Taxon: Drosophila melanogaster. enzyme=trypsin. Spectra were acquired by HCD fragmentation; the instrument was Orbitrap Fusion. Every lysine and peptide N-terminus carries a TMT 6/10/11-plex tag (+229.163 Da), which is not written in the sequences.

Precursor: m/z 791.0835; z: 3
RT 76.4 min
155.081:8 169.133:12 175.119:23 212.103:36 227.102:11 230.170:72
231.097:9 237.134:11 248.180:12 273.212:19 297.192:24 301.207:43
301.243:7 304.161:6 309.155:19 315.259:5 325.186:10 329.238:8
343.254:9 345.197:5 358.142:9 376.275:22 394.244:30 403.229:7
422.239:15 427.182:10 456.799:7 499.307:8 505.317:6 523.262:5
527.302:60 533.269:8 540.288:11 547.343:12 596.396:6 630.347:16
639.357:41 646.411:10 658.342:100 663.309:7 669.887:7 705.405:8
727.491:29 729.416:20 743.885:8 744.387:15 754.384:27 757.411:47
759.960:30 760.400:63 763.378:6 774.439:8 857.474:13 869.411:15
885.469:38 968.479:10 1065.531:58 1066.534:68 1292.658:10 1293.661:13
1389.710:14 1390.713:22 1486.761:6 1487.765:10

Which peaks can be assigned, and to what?
* 175.12 = y_1 +R
* 304.16 = y_2 +E
* 403.23 = y_3 +V
* 540.29 = y_4 +H
* 639.36 = y_5 +V
* 754.38 = y_6 +D
* 869.41 = y_7 +D
* 968.48 = y_8 +V
* 1065.53 = y_9 +P
* 533.27 = y_9++
* 1292.66 = y_12 +GGL
* 1389.71 = y_13 +P
* 1486.76 = y_14 +P
* 743.89 = y_14++
* 301.21 = b_1 +A
* 527.30 = b_3 +PE
* 658.34 = b_4 +M
* 757.41 = b_5 +V
* 885.47 = b_6 +Q
* 523.26 = y_4-NH3
* 273.21 = a_1
* 499.31 = a_3
* 630.35 = a_4
* 729.42 = a_5
* 857.47 = a_6
* 155.08 = int. PG
* 212.10 = int. PGG
* 227.10 = int. PE
* 237.13 = int. VH
* 309.16 = int. PPGG
* 325.19 = int. VQP
* 358.14 = int. PEM
* 422.24 = int. VQPP
* 427.18 = int. PVDD
* 663.31 = int. PVDDVH
* 230.17 = intact tag
* 1066.53 = y_9 13C
* 1293.66 = y_12 13C
* 1390.71 = y_13 13C

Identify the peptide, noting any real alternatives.
APEMVQPPGGLPVDDVHVER
How sure: very high

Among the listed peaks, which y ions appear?
y1, y2, y3, y4, y5, y6, y7, y8, y9, y12, y13 and y14.

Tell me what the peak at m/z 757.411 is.
Ion b_5 is the peak at m/z 757.411: the first 5 residues (APEMV), charge 1+.